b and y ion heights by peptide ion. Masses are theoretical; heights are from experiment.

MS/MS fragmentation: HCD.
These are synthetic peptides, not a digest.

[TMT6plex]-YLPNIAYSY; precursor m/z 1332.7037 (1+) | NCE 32
269.113	2	y2+
393.234	75	b1+
506.318	100	b2+
603.370	2	b3+
717.413	50	b4+
827.393	10	y7+
830.497	43	b5+
901.534	51	b6+
940.477	3	y8+
1064.598	20	b7+
1151.630	10	b8+

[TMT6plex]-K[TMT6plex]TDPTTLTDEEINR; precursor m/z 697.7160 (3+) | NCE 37
175.119	4	y1+
294.218	1	b1++
344.742	1	b2++
402.255	100	b3++
501.305	3	b5++
531.289	2	y4+
551.829	3	b6++
608.371	2	b7++
660.331	6	y5+
716.408	3	b9++
775.358	1	y6+
780.930	2	b10++
803.503	2	b3+
845.451	1	b11++
876.406	2	y7+
989.490	1	y8+
1090.537	1	y9+
1288.638	6	y11+

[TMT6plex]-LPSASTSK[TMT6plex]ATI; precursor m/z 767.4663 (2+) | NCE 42
233.150	1	y2+
343.254	100	b1+
440.307	4	b2+
527.339	6	b3+
598.376	5	b4+
615.877	5	b8++
651.395	3	b9++
661.445	8	y4+
685.408	4	b5+
748.477	10	y5+
786.456	2	b6+
849.524	5	y6+
873.488	2	b7+
936.556	7	y7+
1007.593	4	y8+
1094.625	5	y9+
1191.678	24	y10+

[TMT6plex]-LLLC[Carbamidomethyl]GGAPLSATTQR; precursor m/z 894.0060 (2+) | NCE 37
175.119	29	y1+
303.178	6	y2+
343.254	100	b1+
404.225	5	y3+
456.338	88	b2+
505.273	5	y4+
569.422	42	b3+
576.310	5	y5+
663.342	9	y6+
729.453	15	b4+
776.426	2	y7+
786.474	8	b5+
843.496	25	b6+
873.479	34	y8+
914.533	56	b7+
944.516	6	y9+
1001.537	10	y10+
1011.586	1	b8+
1058.559	32	y11+
1124.670	7	b9+
1211.702	6	b10+
1218.590	47	y12+
1282.739	4	b11+
1331.674	35	y13+
1383.787	3	b12+
1444.758	33	y14+

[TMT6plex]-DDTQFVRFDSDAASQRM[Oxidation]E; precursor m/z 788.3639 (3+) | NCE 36
148.060	3	y1+
295.096	5	y2+
345.197	14	b1+
451.197	1	y3+
460.224	45	b2+
546.288	18	b7++
561.272	7	b3+
619.822	3	b8++
666.288	3	y5+
677.335	78	b9++
689.330	33	b4+
720.852	3	b10++
737.325	4	y6+
778.365	100	b11++
808.362	13	y7+
813.883	21	b12++
836.399	22	b5+
849.402	21	b13++
892.918	12	b14++
935.467	8	b6+
952.434	3	y16++
956.947	8	b15++
1010.421	6	y9+
1125.448	2	y10+

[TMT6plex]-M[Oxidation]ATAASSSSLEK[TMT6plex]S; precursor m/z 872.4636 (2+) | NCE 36
377.206	51	b1+
448.243	20	b2+
463.308	100	y2+
549.290	22	b3+
592.350	49	y3+
620.328	24	b4+
691.365	15	b5+
705.434	28	y4+
778.397	9	b6+
792.466	34	y5+
819.942	27	b12++
879.498	40	y6+
966.531	44	y7+
1039.493	7	b9+
1053.562	50	y8+
1124.600	48	y9+
1195.637	60	y10+
1281.619	6	b11+
1296.684	36	y11+
1367.722	44	y12+

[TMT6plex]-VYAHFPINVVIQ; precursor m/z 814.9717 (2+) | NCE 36
147.076	28	y1+
260.160	16	y2+
329.239	13	b1+
359.229	1	y3+
472.763	16	b6++
492.302	16	b2+
529.305	19	b7++
563.339	62	b3+
572.340	15	y5+
586.327	58	b8++
635.861	27	b9++
685.395	2	b10++
700.398	100	b4+
847.466	82	b5+
944.519	2	b6+
1057.603	2	b7+
1171.646	3	b8+
1270.715	1	b9+

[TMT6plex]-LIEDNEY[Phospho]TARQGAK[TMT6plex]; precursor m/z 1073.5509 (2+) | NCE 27
343.254	40	b1+
376.276	33	y1+
447.313	8	y2+
456.338	32	b2+
504.334	18	y3+
585.381	28	b3+
632.393	21	y4+
700.408	100	b4+
723.851	20	y10++
788.494	8	y5+
814.451	6	b5+
859.531	9	y6+
902.427	8	y13++
943.493	13	b6+
960.579	7	y7+
1446.694	40	y10+
1690.764	7	y12+
1803.848	6	y13+

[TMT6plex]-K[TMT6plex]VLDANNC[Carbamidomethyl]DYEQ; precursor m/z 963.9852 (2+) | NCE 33
147.076	6	y1+
276.119	2	y2+
439.182	1	y3+
550.347	6	b6++
587.428	11	b1+
607.369	11	b7++
686.497	6	b2+
687.384	9	b8++
744.898	100	b9++
799.581	5	b3+
826.429	27	b10++
890.951	36	b11++
914.608	17	b4+
985.645	3	b5+
1099.688	5	b6+
1213.730	5	b7+
1373.761	1	b8+
1488.788	3	b9+